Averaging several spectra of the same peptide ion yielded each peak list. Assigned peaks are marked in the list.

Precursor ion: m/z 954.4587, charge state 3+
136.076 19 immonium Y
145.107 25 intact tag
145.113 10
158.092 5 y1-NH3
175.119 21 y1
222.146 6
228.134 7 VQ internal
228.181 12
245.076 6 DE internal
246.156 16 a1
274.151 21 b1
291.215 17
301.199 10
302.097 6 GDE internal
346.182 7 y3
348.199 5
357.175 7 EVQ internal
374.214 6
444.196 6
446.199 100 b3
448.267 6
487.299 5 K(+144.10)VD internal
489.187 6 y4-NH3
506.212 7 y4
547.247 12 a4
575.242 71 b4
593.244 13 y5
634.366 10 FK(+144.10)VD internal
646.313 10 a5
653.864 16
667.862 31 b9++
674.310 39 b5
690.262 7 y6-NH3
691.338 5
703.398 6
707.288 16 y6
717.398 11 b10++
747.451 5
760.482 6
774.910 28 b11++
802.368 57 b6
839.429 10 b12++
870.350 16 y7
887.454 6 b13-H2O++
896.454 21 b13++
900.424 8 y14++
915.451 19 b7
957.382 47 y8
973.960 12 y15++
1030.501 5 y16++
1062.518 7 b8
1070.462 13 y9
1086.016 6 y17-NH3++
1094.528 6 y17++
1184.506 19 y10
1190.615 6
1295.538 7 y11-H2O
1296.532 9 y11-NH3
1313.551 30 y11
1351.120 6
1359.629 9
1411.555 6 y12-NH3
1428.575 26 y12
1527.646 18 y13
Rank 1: (+144.10)-EGDEVQIFK(+144.10)VDENISYNSC(+57.02)GNR - 0.99
Modifications: an iTRAQ 4-plex tag on the N-terminus, an iTRAQ 4-plex tag on K9 and carbamidomethylation on C19 | Theoretical neutral mass: 2860.3541 Da | Intensity explained: 86%

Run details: Sample organism: Plasmodium falciparum. Tandem mass spectra were obtained by HCD.